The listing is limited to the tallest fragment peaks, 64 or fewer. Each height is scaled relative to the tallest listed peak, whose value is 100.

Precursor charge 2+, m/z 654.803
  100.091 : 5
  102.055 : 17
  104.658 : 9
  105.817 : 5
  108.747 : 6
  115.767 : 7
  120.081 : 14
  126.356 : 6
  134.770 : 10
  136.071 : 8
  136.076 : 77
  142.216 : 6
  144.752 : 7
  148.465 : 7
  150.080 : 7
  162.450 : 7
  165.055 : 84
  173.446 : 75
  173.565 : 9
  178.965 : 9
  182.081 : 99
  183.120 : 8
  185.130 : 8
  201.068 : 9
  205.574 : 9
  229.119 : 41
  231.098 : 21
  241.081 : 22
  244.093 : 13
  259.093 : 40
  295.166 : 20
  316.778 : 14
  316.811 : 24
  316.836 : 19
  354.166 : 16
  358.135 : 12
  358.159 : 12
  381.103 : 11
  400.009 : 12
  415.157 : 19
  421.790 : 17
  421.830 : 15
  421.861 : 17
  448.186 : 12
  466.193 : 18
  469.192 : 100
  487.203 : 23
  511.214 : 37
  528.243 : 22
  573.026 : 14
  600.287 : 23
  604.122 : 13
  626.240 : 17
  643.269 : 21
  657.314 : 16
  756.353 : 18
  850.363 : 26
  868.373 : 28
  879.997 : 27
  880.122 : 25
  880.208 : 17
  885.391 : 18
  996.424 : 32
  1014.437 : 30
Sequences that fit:
- EELDLGNNEIY (secure)
Formula: C56H85N13O23
Calculated mass: 1307.5881 Da
Matched intensity: 49%
Backbone bonds with an ion: 7 of 10
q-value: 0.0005
Protein: Leucine-rich repeat-containing protein 1 (LRRC1, Q9BTT6)
Neutral mass: 1307.591 Da
Interpreted peaks: a1 (102.055), Imm-Y (136.076), y1 (182.081), internal-LD (229.119), a2 (231.098), b2-H2O (241.081), internal-NE (244.093), b2 (259.093), y2 (295.166), b3-H2O (354.166), internal-NNE (358.135), internal-ELD (358.159), internal-GNNE (415.157), b4-H2O (469.192), b4 (487.203), b5 (600.287), b6 (657.314), b8-NH3 (868.373), b8 (885.391), b9-H2O (996.424), b9 (1014.437)

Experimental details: The sample analysed here came from Homo sapiens. Note that the peptides were measured with no protease digestion. Data acquired on Orbitrap Fusion.